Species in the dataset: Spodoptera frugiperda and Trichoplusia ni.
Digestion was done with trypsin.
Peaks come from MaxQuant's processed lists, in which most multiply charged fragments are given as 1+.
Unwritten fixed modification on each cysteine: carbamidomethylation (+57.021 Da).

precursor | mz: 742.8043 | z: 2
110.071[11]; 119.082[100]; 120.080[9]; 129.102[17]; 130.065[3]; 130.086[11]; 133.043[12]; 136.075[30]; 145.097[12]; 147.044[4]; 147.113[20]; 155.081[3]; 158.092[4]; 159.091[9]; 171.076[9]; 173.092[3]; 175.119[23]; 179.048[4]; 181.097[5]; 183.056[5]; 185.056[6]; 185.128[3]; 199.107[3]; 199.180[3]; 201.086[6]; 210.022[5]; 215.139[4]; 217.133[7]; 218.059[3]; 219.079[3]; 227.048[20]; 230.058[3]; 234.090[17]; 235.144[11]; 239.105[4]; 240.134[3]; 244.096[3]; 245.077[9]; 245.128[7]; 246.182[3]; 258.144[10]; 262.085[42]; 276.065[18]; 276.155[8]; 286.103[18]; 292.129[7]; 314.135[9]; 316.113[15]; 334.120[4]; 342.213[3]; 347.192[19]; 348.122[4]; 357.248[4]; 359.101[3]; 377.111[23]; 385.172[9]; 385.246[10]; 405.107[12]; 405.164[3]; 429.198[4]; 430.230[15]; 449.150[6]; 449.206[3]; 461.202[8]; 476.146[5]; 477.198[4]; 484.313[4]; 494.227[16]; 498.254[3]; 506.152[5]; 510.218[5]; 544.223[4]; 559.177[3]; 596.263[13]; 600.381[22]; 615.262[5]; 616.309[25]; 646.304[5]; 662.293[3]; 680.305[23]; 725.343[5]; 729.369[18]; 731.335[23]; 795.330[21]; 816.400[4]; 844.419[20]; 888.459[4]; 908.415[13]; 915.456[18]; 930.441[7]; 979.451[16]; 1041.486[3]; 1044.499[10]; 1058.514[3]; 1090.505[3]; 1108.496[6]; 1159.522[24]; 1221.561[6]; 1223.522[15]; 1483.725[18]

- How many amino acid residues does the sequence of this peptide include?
  12 amino acid residues.

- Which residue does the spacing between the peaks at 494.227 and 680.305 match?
  Observed 186.078, residue mass 186.079, matched to tryptophan (W).

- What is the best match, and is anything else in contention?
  {"TCDEALDWM[Oxidation]AEK": "confident, 99%"}

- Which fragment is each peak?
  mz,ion
129.102,y1-H2O
130.086,y1-NH3
133.043,imm C(cam)
147.113,y1
159.091,imm W
234.090,a2
258.144,y2-H2O
262.085,b2
276.155,y2
316.113,int(DEA)
347.192,y3
348.122,int(M[Oxidation]AE)
359.101,b3-H2O
377.111,b3
405.107,int(CDE)
429.198,int(DEAL)
430.230,y4-CH4SO
449.150,int(DWM[Oxidation])
476.146,int(CDEA)
477.198,y4-NH3
494.227,y4
506.152,b4
559.177,b5-H2O
616.309,y5-CH4SO
662.293,y5-H2O
680.305,y5
731.335,y6-CH4SO
795.330,y6
844.419,y7-CH4SO
908.415,y7
915.456,y8-CH4SO
979.451,y8
1044.499,y9-CH4SO
1108.496,y9
1159.522,y10-CH4SO
1223.522,y10

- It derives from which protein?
  Spectrin beta chain, non-erythrocytic 1 (LOC118278469, A0A9R0E5Y1, Spodoptera frugiperda), residues 1122 to 1133; the same sequence is also encoded elsewhere (other genes: 1).